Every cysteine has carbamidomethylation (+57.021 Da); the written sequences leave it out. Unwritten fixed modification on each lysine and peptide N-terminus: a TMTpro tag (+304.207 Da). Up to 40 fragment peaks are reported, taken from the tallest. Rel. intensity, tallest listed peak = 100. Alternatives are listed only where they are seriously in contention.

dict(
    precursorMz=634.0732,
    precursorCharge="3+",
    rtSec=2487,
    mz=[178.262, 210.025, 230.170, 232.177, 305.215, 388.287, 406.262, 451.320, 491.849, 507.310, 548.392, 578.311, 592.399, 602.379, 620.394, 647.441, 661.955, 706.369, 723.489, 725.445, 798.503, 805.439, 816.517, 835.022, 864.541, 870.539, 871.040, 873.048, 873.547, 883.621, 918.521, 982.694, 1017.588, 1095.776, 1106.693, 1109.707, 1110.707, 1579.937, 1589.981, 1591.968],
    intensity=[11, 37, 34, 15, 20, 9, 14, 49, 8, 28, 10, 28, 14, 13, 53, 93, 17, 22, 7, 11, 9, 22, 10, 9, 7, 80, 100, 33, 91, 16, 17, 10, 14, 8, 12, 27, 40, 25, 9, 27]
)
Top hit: GTDQVLVKK
ID confidence: 98%
Modified residues: only the fixed ones; Molecular formula: C67[13C]21H153N15[15N]6O23; Theoretical neutral mass: 1899.1975 Da; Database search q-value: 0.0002; Source protein: Titin (Ttn, A2ASS6); Position in protein: 33075-33083
Assignments: y1+ at 451.320 | b3+ at 578.311 | b5+ at 805.439 | b4+ at 706.369 | cleaved tag at 305.215 | b6+ at 918.521 | y6++ at 661.955 | y2+ at 883.621 | b7+ at 1017.588 | b8++ at 725.445 | y3+ at 982.694 | y4++ at 548.392 | y4+ at 1095.776 | y3++ at 491.849

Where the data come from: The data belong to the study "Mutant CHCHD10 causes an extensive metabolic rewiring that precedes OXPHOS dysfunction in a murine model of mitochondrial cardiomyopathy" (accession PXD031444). This sample is of Mus musculus origin. The sample: material: heart. Protease for the digest: trypsin. Instrument: Orbitrap Fusion Lumos, HCD.